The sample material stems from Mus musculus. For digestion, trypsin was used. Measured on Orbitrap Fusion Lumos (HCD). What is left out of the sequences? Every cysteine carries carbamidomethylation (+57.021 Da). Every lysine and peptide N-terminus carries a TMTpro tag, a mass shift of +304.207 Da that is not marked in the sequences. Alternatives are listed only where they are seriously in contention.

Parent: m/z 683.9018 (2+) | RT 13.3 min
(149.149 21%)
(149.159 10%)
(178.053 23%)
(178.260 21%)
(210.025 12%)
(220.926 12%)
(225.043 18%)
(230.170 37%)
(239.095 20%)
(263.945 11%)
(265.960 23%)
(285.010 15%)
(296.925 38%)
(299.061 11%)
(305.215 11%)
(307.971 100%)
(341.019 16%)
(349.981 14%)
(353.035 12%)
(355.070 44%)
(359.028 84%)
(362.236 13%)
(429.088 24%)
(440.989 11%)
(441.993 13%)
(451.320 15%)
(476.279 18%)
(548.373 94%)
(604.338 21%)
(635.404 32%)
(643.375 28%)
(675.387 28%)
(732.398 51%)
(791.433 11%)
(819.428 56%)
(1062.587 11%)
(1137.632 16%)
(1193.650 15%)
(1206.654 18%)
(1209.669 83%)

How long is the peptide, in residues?
Length: 7 residues.

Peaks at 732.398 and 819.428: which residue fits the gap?
Observed 87.030, residue mass 87.032, matched to serine (S).

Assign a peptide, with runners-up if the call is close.
GNQQSPK
Confidence in the match: confident, 99%

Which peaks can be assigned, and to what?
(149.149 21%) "?"
(149.159 10%) "?"
(178.053 23%) "?"
(178.260 21%) "?"
(210.025 12%) "?"
(220.926 12%) "?"
(225.043 18%) "?"
(230.170 37%) "?"
(239.095 20%) "?"
(263.945 11%) "?"
(265.960 23%) "?"
(285.010 15%) "?"
(296.925 38%) "?"
(299.061 11%) "?"
(305.215 11%) "tag ion"
(307.971 100%) "?"
(341.019 16%) "?"
(349.981 14%) "?"
(353.035 12%) "?"
(355.070 44%) "?"
(359.028 84%) "?"
(362.236 13%) "b(1)+"
(429.088 24%) "?"
(440.989 11%) "?"
(441.993 13%) "?"
(451.320 15%) "y(1)+"
(476.279 18%) "b(2)+"
(548.373 94%) "y(2)+"
(604.338 21%) "b(3)+"
(635.404 32%) "y(3)+"
(643.375 28%) "?"
(675.387 28%) "prec-NH3++"
(732.398 51%) "b(4)+"
(791.433 11%) "a(5)+"
(819.428 56%) "b(5)+"
(1062.587 11%) "?"
(1137.632 16%) "?"
(1193.650 15%) "?"
(1206.654 18%) "?"
(1209.669 83%) "?"